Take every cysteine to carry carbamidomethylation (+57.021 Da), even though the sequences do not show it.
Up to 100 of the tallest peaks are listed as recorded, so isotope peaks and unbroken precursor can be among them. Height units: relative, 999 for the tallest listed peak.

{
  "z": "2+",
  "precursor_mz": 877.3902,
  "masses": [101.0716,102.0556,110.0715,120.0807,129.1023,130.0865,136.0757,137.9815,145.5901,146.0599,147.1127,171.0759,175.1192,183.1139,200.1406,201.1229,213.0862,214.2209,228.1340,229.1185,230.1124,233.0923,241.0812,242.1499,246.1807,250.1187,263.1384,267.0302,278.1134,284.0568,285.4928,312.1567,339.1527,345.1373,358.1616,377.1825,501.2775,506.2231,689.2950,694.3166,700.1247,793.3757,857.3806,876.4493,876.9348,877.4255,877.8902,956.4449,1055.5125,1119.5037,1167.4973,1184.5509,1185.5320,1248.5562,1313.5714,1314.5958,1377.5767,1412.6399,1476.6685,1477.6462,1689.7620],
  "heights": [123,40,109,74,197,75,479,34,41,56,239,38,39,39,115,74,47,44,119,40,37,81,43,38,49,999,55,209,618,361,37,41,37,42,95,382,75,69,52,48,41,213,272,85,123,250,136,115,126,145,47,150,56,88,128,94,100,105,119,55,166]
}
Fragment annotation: imm(E) = 102.0556; y1-H2O = 129.1023; y1-NH3 = 130.0865; imm(Y) = 136.0757; y1 = 147.1127; VE-CO internal = 201.1229; VE internal = 229.1185; a2 = 250.1187; YV internal = 263.1384; b2 = 278.1134; VEE internal = 358.1616; b3 = 377.1825; y4-CH4SO = 501.2775; b4 = 506.2231; y10++ = 689.2950; y5 = 694.3166; y6 = 857.3806; y7 = 956.4449; y8-CH4SO = 1055.5125; y8 = 1119.5037; y9-CH4SO = 1184.5509; y9 = 1248.5562; y10 = 1377.5767; y11 = 1476.6685
Peptide: NYVEEYVYEM(ox)RDK 0.99
PTMs: oxidation on M10
Elemental formula: C77H112N18O27S
Share of listed intensity explained: 58%
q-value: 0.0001

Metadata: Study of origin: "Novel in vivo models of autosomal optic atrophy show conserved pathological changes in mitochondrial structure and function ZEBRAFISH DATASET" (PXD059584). This sample is of Danio rerio origin. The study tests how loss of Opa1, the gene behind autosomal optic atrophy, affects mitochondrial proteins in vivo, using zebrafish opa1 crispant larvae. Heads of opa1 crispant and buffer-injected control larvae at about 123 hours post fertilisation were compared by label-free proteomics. Protease used: trypsin. For these measurements the instrument was Q Exactive. Note that fragments of known charge are reported as if singly charged.